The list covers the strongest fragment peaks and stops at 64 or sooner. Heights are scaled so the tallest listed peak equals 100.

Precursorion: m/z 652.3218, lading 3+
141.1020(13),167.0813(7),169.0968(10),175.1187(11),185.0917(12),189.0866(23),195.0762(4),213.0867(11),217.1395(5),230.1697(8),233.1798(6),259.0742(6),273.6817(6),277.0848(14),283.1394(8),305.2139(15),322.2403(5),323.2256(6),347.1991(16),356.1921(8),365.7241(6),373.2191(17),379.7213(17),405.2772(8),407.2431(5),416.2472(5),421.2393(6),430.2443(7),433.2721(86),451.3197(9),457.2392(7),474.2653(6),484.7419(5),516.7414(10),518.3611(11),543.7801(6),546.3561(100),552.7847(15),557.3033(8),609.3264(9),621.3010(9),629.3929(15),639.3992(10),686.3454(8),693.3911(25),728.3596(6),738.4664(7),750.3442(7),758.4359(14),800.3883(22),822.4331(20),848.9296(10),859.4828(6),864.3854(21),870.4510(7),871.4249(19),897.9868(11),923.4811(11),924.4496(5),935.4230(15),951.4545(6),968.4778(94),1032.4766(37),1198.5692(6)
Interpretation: (+304.21)-QLM(+15.99)ETPANEM(+15.99)TPTR
Confidence in the match: confident, 99%
PTMs: a TMTpro tag on the N-terminus, oxidation on M3 and oxidation on M10
Chemical formula: C74[13C]7H136N20[15N]2O29S2
Neutral mass: 1953.944 Da
Order not shown by the fragments: P12-T13
Peak identities: y1 +R (175.1187), y3 +PT (373.2191), y4 +T (474.2653), y5 +M(+15.99) (621.3010), y6 +E (750.3442), y7 +N (864.3854), y8 +A (935.4230), y9 +P (1032.4766), y9^2 (516.7414), b1 +(+304.21)-Q (433.2721), b2 +L (546.3561), b3 +M(+15.99) (693.3911), b4 +E (822.4331), b5 +T (923.4811), y3-NH3 (356.1921), y4-NH3 (457.2392), y5-CH4SO (557.3033), y6-CH4SO (686.3454), y7-CH4SO (800.3883), y8-CH4SO (871.4249), y9-CH4SO (968.4778), y9-CH4SO^2 (484.7419), y11-CH4SO (1198.5692), b3-CH4SO (629.3929), b4-CH4SO (758.4359), b5-CH4SO (859.4828), a1 (405.2772), a2 (518.3611), int(PA-CO) (141.1020), int(PA) (169.0968), int(M(+15.99)E-H2O) (259.0742), int(M(+15.99)E) (277.0848), int(PAN) (283.1394), tag ion (305.2139)

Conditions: In terms of species, the sample is from Homo sapiens. Digestion was done with trypsin. Fragmentation was carried out by HCD, with Orbitrap Exploris 480 as the instrument.